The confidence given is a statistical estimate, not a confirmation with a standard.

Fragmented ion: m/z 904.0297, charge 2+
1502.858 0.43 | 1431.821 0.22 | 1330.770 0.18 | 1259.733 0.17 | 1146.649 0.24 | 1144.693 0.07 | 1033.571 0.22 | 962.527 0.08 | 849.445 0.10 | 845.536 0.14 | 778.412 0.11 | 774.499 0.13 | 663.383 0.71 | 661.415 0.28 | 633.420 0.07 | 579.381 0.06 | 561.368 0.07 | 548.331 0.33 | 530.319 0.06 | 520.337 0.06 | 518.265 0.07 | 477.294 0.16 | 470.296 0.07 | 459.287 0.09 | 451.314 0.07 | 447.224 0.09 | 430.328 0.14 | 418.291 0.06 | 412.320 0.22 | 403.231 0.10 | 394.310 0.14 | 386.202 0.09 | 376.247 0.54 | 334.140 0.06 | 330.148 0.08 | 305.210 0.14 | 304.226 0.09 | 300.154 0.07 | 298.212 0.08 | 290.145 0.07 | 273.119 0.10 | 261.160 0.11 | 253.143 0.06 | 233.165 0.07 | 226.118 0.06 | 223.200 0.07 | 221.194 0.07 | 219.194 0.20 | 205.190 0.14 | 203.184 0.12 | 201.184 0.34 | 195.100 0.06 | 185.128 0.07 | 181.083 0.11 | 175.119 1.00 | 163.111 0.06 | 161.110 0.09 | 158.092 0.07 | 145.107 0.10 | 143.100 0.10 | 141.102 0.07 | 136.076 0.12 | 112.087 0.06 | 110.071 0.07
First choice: [iTRAQ8plex]-ATALLALADFIIN[Deamidated]R
Certainty: secure, 99%
Close rivals: none close
Formula: C76[13C]7H139N20[15N]O23 | Precursor error: -6.1 ppm | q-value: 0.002 | From protein: Uncharacterized protein (PTTT1_LOCUS47475, A0A8J9SHV6) | Location: 178-191
Fragment assignments: imm(R-NH3) (112.087), y1-NH3 (158.092), y1 (175.119), int. AL (185.128), int. FI-CO (233.165), int. FI (261.160), y2-NH3 (273.119), y2 (290.145), int. ALL (298.212), int. LAD (300.154), tag ion (305.210), int. ADF (334.140), b1 (376.247), y3-NH3 (386.202), y3 (403.231), int. LADF (447.224), b2-H2O (459.287), b2 (477.294), a3 (520.337), b3-H2O (530.319), b3 (548.331), a4 (633.420), b4 (661.415), y5 (663.383), b5 (774.499), y6 (778.412), b6 (845.536), y7 (849.445), y8 (962.527), y9 (1033.571), b9 (1144.693), y10 (1146.649), y11 (1259.733), y12 (1330.770), y13 (1431.821)

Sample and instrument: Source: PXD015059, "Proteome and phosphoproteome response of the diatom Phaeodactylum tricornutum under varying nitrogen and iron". Source species: Phaeodactylum tricornutum. Proteins were digested with trypsin. MS instrument: LTQ Orbitrap Velos.